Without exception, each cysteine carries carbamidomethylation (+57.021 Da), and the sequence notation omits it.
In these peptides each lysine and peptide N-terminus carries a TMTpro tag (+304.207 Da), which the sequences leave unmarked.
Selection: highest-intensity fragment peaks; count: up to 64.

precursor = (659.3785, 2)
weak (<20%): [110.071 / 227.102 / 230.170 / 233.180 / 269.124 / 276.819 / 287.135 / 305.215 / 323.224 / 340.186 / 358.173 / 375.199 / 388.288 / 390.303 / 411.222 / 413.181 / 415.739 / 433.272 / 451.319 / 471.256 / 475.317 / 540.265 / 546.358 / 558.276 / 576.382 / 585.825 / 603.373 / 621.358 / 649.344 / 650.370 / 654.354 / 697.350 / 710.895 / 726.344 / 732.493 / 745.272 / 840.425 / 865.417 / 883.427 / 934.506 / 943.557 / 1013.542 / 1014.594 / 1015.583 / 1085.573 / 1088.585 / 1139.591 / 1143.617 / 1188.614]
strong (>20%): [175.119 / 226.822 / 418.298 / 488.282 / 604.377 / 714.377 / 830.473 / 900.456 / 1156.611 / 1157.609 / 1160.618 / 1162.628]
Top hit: LWPELAER
Match probability: 99%
Next best: nothing close
Precursor mass error: +0.8 ppm
Backbone bonds with an ion: 6 of 7
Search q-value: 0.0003
Order not fixed by the main ion series: P3-E4
Peak assignments: b1 (418.298), y4 (488.282), b2 (604.377), y1 (175.119), y7 (900.456), y6 (714.377), b4 (830.473), whole tag (305.215), int PEL (340.186), a1 (390.303), y6-NH3 (697.350), a2 (576.382), y3 (375.199), y7-NH3 (883.427), b5 (943.557), int PELAE (540.265), y2-NH3 (287.135), int WPE (413.181), int PELA (411.222), precursor-H2O(2+) (650.370), y3-NH3 (358.173), b6 (1014.594), y4-NH3 (471.256)

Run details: Cleaved with trypsin. Spectrometer: Orbitrap Fusion Lumos.